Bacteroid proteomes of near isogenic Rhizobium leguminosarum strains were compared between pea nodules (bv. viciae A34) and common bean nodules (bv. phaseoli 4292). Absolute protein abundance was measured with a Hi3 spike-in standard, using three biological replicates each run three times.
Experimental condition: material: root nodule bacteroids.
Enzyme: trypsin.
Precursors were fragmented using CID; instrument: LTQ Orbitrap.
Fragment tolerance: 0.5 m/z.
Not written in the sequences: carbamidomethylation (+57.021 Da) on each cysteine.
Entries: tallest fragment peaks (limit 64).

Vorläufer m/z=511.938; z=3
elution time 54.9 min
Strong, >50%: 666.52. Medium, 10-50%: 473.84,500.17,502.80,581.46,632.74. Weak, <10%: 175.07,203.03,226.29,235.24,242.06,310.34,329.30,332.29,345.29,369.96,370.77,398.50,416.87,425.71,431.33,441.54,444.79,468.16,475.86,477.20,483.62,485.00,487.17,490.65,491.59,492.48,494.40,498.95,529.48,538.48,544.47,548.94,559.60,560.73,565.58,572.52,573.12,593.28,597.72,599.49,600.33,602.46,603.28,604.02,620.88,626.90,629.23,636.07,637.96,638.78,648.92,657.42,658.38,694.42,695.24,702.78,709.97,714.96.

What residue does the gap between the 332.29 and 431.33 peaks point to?
That is a gap of 99.04, so it matches valine (V) (residue mass 99.07).

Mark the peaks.
332.29 y3, 431.33 y4, 544.47 y5, 581.46 y10++, 637.96 y11++, 666.52 y12++, 473.84 y13+++, 203.03 b2, 487.17 b5

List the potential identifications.
DSGINEMKDLVGKK
Confidence: 99%